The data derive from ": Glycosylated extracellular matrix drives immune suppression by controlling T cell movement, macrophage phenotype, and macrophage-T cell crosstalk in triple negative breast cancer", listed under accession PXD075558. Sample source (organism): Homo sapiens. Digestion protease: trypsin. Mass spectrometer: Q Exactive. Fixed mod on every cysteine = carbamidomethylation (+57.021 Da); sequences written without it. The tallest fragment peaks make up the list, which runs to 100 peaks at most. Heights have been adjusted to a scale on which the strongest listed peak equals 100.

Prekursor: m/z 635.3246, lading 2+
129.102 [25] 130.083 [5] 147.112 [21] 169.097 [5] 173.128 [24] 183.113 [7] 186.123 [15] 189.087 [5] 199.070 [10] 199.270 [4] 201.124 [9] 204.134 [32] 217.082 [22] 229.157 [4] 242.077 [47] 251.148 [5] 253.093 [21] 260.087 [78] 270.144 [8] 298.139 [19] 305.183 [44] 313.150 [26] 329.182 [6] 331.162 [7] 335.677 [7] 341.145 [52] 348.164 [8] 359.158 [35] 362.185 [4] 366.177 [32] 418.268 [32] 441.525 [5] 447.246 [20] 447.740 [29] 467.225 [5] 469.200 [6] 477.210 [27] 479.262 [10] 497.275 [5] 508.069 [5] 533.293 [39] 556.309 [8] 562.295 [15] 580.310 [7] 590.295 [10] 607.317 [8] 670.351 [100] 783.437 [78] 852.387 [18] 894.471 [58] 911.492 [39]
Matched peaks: 670.351 (y6), 260.087 (b2), 783.437 (y7), 894.471 (y8-NH3), 341.145 (b3-H2O), 242.077 (b2-H2O), 305.183 (y3), 911.492 (y8), 533.293 (y5), 359.158 (b3), 418.268 (y4), 204.134 (y2), 366.177 (int IHD), 447.740 (y8-NH3++), 129.102 (y1-H2O), 173.128 (int TV-CO), 147.112 (y1), 253.093 (int HD), 447.246 (y8-H2O++), 852.387 (b7), 186.123 (y2-H2O), 479.262 (int IHDI), 201.124 (int TV), 556.309 (y10++), 183.113 (int TV-H2O), 335.677 (y6++), 331.162 (a3), 329.182 (int TVQ), 469.200 (b4-H2O), 251.148 (int IH), 467.225 (int HDIT), 497.275 (y9-NH3++)
Assignment: [+43.0058]-DTVQIHDITGK
How sure: good
Theoretical neutral mass: 1268.6361 Da
Precursor error: -1.1 ppm
Intensity explained: 82%
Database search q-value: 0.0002
Protein: Fibrinogen gamma chain (FGG, P02679)
Protein positions: 167-177
Species: Homo sapiens
Observed mass: 1268.635 Da
Order taken from the database: none